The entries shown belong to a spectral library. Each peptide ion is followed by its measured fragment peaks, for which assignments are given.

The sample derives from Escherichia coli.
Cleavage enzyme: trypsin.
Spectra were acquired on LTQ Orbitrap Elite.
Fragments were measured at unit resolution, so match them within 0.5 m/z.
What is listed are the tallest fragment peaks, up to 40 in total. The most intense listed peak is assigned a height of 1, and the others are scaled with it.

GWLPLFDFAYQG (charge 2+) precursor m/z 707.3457
183.0:0.20 / 244.0:0.19 (b2) / 357.2:0.52 (b3) / 454.2:0.20 (b4) / 471.2:0.15 / 497.3:0.17 / 554.2:0.19 / 567.3:0.20 (b5 or y5-H2O) /
573.2:0.20 / 576.7:0.20 / 584.3:0.14 / 597.5:0.30 / 601.2:0.18 / 608.5:0.25 / 613.3:0.22 / 625.2:0.99 /
641.9:0.36 / 648.2:0.15 / 656.0:0.29 / 656.5:0.20 / 666.2:0.53 / 669.9:0.47 / 685.5:0.60 / 688.5:0.21 /
689.4:0.33 / 714.4:0.30 (b6) / 746.5:0.25 / 747.0:0.38 / 748.9:0.37 / 771.8:0.25 / 847.5:0.47 (y7) / 912.3:1.00 /
924.6:0.19 / 944.7:0.16 / 963.1:0.26 / 976.4:0.21 (b8) / 1047.5:0.19 (b9) / 1057.4:0.98 (y9) / 1058.4:0.36 (y9 M+1) / 1226.4:0.14
Confidence in the match: very strong